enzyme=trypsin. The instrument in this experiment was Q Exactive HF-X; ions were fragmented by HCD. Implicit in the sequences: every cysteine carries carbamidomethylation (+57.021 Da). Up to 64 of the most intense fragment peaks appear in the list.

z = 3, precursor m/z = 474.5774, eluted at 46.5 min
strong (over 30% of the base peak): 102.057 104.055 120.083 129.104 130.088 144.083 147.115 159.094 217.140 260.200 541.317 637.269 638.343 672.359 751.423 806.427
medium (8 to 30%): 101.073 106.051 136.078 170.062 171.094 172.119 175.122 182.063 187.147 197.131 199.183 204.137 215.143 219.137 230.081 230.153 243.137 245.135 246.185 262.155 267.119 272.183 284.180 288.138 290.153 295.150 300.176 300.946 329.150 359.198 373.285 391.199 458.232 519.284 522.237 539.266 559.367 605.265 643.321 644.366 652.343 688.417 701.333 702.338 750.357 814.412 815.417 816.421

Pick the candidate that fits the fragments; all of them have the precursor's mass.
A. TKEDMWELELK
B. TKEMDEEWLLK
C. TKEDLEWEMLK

B
b and y ion matches: 5 for A, 8 for B and 4 for C.

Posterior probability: 0.99
Assignments: {"y1-H2O": 129.10, "y1": 147.12, "immonium M": 104.06, "y2": 260.20, "immonium E": 102.06, "immonium W": 159.09, "y1-NH3": 130.09, "b3-H2O^2+": 171.09, "y4": 559.37, "y3": 373.29, "y3^2+": 187.15, "b5": 605.27, "y5": 688.42, "y7-NH3^2+": 458.23, "b2": 230.15, "b3": 359.20}